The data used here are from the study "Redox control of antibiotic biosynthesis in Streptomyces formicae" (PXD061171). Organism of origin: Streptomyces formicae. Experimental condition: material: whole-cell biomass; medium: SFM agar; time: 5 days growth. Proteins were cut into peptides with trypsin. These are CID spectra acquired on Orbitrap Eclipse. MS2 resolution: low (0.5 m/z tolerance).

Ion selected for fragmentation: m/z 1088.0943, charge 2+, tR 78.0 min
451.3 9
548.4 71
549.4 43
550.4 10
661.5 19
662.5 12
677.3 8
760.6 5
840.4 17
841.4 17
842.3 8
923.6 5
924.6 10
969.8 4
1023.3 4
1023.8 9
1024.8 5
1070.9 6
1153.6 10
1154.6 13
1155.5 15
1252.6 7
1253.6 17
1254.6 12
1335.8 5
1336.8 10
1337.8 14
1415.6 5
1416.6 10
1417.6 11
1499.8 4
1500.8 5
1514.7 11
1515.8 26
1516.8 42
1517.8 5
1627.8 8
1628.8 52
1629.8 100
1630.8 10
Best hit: (tmtpro)-QDEYPTDVYVLPK(tmtpro)
Probability correct: 0.99
Next best: -
PTMs: a TMTpro tag on the N-terminus and a TMTpro tag on K13
Calculated monoisotopic mass: 2174.1756 Da
Explained intensity: 27%
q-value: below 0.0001
Source protein: Adenosylhomocysteinase (ahcY, A0A291Q9P7)
Location: 428-440
Organism: Streptomyces formicae
Measured neutral mass: 2174.174 Da
Residues the ladder does not order: Q1-E3, P5-D7
Explained peaks: 451.3 [y1]; 548.4 [y2]; 661.5 [y3]; 760.6 [y4]; 923.6 [y5]; 1335.8 [y9]; 677.3 [b3]; 840.4 [b4]; 1153.6 [b7]; 1252.6 [b8]; 1415.6 [b9]; 1514.7 [b10]